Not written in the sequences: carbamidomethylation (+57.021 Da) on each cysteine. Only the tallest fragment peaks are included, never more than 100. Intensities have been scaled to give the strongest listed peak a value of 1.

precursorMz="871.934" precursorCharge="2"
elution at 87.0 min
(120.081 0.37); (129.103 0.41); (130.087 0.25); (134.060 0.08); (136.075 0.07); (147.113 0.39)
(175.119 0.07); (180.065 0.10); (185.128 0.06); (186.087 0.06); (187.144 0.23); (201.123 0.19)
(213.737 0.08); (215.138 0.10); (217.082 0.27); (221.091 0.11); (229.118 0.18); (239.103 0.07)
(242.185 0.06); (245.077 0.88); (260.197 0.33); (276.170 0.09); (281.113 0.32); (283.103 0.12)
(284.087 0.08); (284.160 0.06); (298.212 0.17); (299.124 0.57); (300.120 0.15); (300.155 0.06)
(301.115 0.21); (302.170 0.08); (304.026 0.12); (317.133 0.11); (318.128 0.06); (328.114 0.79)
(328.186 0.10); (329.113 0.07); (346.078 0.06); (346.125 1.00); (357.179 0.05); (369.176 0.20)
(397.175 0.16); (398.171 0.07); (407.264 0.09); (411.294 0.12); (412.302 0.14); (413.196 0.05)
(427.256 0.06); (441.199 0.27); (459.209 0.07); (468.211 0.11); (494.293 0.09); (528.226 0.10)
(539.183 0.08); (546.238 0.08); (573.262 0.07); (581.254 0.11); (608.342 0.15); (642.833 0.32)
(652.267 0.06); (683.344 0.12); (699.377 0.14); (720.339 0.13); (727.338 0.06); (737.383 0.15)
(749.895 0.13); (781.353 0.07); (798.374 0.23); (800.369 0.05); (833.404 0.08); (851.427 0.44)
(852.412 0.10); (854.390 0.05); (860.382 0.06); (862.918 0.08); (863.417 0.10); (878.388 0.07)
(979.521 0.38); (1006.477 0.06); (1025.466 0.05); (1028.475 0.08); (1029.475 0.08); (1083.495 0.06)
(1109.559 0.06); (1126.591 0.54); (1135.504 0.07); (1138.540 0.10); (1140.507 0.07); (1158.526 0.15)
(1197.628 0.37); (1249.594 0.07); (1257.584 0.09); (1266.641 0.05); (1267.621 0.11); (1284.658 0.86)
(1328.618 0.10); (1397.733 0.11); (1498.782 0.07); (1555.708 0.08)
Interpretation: DETISAFKNENSFLK, firm, 99%
PTMs: none
Formula: C77H119N19O27
Calculated monoisotopic mass: 1741.8523 Da
Explained intensity: 62%
Source protein: DUF3972 domain-containing protein (HCBAA847_0420, A0AAI8MHN8)
Fragment matches: 147.113: y1 | 260.197: y2 | 407.264: y3 | 494.293: y4 | 608.342: y5 | 737.383: y6 | 851.427: y7 | 979.521: y8 | 1126.591: y9 | 1197.628: y10 | 1284.658: y11 | 642.833: y11 2+ | 1397.733: y12 | 699.377: y12 2+ | 1498.782: y13 | 749.895: y13 2+ | 245.077: b2 | 346.125: b3 | 459.209: b4 | 546.238: b5 | 1006.477: b9 | 129.103: y1-H2O | 130.087: y1-NH3 | 242.185: y2-H2O | 1109.559: y9-NH3 | 1266.641: y11-H2O | 1267.621: y11-NH3 | 328.114: b3-H2O | 441.199: b4-H2O | 528.226: b5-H2O | 217.082: a2 | 318.128: a3 | 863.417: p-NH3 2+ | 187.144: int TI-CO | 201.123: int IS | 215.138: int TI | 276.170: int FK | 284.160: int TIS-H2O | 302.170: int TIS | 120.081: Imm-F

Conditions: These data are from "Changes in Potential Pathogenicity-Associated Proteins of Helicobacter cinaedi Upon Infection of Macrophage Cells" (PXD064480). The sample is from Helicobacter cinaedi CCUG 18818 = ATCC BAA-847. The digestion used trypsin. These spectra were measured on Q Exactive HF.